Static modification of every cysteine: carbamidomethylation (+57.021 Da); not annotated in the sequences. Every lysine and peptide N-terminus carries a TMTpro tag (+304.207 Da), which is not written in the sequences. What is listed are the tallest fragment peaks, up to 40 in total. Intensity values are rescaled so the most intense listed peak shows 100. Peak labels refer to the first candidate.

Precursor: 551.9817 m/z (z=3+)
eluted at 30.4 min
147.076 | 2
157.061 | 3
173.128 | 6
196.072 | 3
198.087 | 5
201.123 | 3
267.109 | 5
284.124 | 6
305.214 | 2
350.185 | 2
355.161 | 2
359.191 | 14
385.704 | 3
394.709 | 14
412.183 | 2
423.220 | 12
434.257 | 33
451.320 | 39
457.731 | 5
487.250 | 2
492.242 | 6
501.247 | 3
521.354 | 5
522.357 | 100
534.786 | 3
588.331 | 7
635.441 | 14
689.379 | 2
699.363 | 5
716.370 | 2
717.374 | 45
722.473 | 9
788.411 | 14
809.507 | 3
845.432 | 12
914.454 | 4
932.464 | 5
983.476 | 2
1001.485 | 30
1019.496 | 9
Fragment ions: 173.128 = int(SI-CO), 201.123 = int(SI), 284.124 = int(PGE), 305.214 = intact tag, 355.161 = int(PGEA), 359.191 = int(SSIA), 412.183 = int(PGEAG), 434.257 = b1, 451.320 = y1, 522.357 = y2, 588.331 = b3, 635.441 = y3, 689.379 = a4, 699.363 = b4-H2O, 717.374 = b4, 722.473 = y4, 788.411 = b5, 809.507 = y5, 845.432 = b6, 914.454 = b7-H2O, 932.464 = b7, 1001.485 = b8-H2O, 1019.496 = b8
Match: EPGEAGSSIAK (99%)
Chemical formula: C59[13C]14H122N14[15N]4O24 | Theoretical neutral mass: 1652.9230 Da | Precursor mass error: +0.1 ppm | Neutral mass: 1652.923 Da

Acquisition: The sample is from Mus musculus. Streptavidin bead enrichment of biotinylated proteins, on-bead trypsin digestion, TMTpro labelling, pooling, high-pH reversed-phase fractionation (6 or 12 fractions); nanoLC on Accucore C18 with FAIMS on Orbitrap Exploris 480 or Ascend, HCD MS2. Conditions of this sample: extract: streptavidin-enriched biotinylated proteins; fraction: fraction 4. Digest: trypsin. The peptide ions were fragmented by HCD.